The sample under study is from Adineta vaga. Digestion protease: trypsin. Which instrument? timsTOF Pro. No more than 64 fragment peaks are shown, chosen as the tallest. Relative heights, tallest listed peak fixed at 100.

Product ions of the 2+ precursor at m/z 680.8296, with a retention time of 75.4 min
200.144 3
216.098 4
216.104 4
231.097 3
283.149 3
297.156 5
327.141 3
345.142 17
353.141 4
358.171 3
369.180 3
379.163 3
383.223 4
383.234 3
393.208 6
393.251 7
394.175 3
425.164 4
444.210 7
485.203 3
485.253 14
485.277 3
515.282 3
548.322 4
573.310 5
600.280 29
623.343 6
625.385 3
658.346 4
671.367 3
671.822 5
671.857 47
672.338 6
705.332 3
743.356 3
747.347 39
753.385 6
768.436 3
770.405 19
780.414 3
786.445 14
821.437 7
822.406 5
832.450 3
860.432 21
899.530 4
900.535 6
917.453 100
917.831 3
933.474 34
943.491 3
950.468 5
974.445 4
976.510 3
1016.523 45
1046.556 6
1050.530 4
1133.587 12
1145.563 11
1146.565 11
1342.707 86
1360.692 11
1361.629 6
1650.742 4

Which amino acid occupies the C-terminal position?
Arginine, symbol R.

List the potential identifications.
* NTEVGLFDYFR (0.99)

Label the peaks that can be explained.
y3: 485.253
y4: 600.280
y5: 747.347
y6: 860.432
y7: 917.453
y8: 1016.523
y9: 1145.563
b2: 216.098
b3: 345.142
b4: 444.210
p-H2O(2+): 671.822
internal TE: 231.097
y9 M+1: 1146.565
Probably mixed in: QVSLYFTEVFK (2+, m/z 680.86): y3 393.251, y5 623.343, y6 770.405, y7 933.474, y8 1046.556, y9 1133.587